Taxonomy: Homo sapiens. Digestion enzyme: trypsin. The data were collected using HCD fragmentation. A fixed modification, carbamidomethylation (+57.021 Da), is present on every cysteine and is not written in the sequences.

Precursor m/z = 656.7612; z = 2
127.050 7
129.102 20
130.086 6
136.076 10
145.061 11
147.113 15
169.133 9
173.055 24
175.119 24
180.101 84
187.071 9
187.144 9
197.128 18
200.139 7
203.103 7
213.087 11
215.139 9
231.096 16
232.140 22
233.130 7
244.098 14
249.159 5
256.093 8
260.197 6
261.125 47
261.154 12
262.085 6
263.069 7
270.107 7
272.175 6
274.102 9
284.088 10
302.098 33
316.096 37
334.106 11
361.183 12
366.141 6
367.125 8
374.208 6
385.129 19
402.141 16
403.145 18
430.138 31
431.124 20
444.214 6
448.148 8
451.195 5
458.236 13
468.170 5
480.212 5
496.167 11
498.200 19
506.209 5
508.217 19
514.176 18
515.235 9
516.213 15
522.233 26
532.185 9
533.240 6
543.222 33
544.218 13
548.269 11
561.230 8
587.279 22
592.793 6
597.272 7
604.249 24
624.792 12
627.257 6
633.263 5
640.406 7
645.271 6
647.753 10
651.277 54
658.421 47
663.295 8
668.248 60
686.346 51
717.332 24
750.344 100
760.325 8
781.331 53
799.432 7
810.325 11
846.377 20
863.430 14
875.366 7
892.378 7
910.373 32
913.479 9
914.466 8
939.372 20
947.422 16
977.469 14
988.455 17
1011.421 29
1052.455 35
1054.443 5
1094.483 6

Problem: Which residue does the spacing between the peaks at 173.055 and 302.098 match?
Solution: The two peaks differ by 129.043; this matches glutamate (E), residue mass 129.043.

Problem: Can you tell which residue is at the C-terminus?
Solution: Arginine (R).

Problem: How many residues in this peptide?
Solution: Its length is 11 residues.

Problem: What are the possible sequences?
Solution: N[Deamidated]GETELCM[Oxidation]EGR [very strong]

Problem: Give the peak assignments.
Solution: [(175.119, "y1"), (232.140, "y2"), (361.183, "y3"), (508.217, "y4"), (668.248, "y5"), (781.331, "y6"), (910.373, "y7"), (1011.421, "y8"), (506.209, "y8^2+"), (173.055, "b2"), (302.098, "b3"), (403.145, "b4"), (532.185, "b5"), (645.271, "b6"), (604.249, "y5-64"), (717.332, "y6-64"), (846.377, "y7-64"), (947.422, "y8-64"), (284.088, "b3-18"), (514.176, "b5-18"), (627.257, "b6-18"), (145.061, "a2"), (274.102, "a3"), (647.753, "prec-18^2+"), (316.096, "internal M[Oxidation]EG-18"), (334.106, "internal M[Oxidation]EG")]

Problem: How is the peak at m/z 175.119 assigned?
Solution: The peak at m/z 175.119 is the ion y1, which here means the last residue (R), charge 1+.

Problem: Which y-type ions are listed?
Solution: y1, y2, y3, y4, y5, y6, y7 and y8.